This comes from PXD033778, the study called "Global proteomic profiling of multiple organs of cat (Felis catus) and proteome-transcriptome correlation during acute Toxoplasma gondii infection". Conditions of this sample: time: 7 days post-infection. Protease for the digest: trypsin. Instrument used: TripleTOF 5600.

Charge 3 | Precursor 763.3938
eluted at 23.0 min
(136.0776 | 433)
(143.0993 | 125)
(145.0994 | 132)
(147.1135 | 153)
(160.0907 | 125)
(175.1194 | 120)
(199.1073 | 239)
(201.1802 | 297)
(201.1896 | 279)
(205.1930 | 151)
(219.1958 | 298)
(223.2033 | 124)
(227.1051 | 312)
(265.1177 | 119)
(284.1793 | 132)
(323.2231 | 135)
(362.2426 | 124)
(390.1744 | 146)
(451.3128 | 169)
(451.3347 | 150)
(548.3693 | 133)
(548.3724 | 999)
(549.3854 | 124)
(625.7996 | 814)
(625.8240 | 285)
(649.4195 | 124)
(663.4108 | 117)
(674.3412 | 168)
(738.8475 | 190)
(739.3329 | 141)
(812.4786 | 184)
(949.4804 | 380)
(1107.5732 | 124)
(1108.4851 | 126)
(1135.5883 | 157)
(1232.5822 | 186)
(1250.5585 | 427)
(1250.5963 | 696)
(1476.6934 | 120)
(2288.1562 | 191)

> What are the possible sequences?
- (itraq8)-TREEEWDPEYTPK(itraq8) 0.99

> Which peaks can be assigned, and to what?
136.0776 imm(Y), 199.1073 TP internal, 227.1051 PE internal, 265.1177 YT internal, 451.3128 y1, 548.3724 y2, 625.7996 b7^2+, 649.4195 y3, 663.4108 a3, 674.3412 b8^2+, 738.8475 b9^2+, 812.4786 y4, 949.4804 b5, 1107.5732 a6, 1135.5883 b6, 1232.5822 b7-H2O, 1250.5963 b7, 1476.6934 b9, 2288.1562 prec